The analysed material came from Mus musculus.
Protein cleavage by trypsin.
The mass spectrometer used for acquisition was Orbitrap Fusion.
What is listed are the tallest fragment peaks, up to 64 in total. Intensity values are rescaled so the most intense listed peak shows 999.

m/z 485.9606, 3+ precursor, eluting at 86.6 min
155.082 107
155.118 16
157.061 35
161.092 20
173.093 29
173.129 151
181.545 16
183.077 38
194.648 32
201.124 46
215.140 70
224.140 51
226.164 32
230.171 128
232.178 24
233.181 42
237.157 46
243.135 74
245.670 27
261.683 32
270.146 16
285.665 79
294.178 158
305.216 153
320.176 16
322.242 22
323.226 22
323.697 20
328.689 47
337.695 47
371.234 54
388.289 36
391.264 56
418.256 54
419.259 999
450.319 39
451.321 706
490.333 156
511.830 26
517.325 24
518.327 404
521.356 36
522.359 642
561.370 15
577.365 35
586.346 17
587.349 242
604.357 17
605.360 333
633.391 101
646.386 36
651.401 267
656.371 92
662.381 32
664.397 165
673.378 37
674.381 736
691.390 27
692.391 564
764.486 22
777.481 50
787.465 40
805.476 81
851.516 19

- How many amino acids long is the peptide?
  Residues: 8.

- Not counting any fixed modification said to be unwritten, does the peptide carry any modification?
  Yes: a TMTpro tag on the N-terminus and a TMTpro tag on K8.

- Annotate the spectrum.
  int. SL-CO	173.129
int. SL	201.124
int. LE-CO	215.140
y1^2+	226.164
int. LE	243.135
y2^2+	261.683
cleaved tag	305.216
a1	391.264
b1	419.259
y1	451.321
a2	490.333
b2	518.327
y2	522.359
a3	577.365
b3-H2O	587.349
b3	605.360
y3-H2O	633.391
y3	651.401
a4	664.397
b4-H2O	674.381
b4	692.391
y4	764.486
a5	777.481
b5-H2O	787.465
b5	805.476
y5	851.516

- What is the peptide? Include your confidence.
  [TMTpro]-NVSSLEAK[TMTpro], secure